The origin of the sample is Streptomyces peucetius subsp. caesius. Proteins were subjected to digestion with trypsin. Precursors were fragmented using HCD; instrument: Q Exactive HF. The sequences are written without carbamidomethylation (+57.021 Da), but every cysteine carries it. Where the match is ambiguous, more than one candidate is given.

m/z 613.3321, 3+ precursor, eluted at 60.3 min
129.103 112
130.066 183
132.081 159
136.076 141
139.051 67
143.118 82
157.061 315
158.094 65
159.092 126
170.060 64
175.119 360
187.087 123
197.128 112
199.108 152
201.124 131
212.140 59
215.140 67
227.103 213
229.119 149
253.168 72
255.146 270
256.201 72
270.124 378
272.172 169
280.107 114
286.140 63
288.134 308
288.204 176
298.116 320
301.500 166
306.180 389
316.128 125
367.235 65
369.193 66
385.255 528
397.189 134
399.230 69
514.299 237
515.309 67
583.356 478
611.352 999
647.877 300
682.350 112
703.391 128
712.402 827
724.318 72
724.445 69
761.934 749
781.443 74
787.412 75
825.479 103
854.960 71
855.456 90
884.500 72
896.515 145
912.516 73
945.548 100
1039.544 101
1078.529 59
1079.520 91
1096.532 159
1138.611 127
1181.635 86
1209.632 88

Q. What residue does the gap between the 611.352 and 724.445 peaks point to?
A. The gap is 113.093, which matches leucine or isoleucine (L/I), residue mass 113.084.

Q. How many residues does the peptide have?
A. 15 residues.

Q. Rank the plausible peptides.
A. EWVEELRATLPELPR, 0.99

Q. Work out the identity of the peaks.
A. {"y1-NH3": 158.094, "W immonium": 159.092, "y1": 175.119, "TL-H2O internal": 197.128, "PE-CO internal": 199.108, "VE-CO internal": 201.124, "TL internal": 215.140, "PE internal": 227.103, "VE internal": 229.119, "y2-NH3": 255.146, "y2": 272.172, "a2": 288.134, "b2-H2O": 298.116, "y5²⁺": 306.180, "b2": 316.128, "y3": 385.255, "b3-H2O": 397.189, "y4": 514.299, "y10²⁺": 583.356, "y5": 611.352, "y11²⁺": 647.877, "y12-H2O²⁺": 703.391, "y12²⁺": 712.402, "y6": 724.445, "y13²⁺": 761.934, "y7": 825.479, "y14²⁺": 854.960, "y14²⁺+i": 855.456, "y8": 896.515, "b9-H2O": 1096.532, "b10-H2O": 1209.632}

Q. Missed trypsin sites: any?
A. Missed after R7; count 1.

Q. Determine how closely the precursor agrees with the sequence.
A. Calculated m/z: 613.3317; error: +0.6 ppm.

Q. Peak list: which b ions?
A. b2.

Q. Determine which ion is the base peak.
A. The identity of the m/z 611.352 peak is y5: the last 5 residues (PELPR), charge 1+.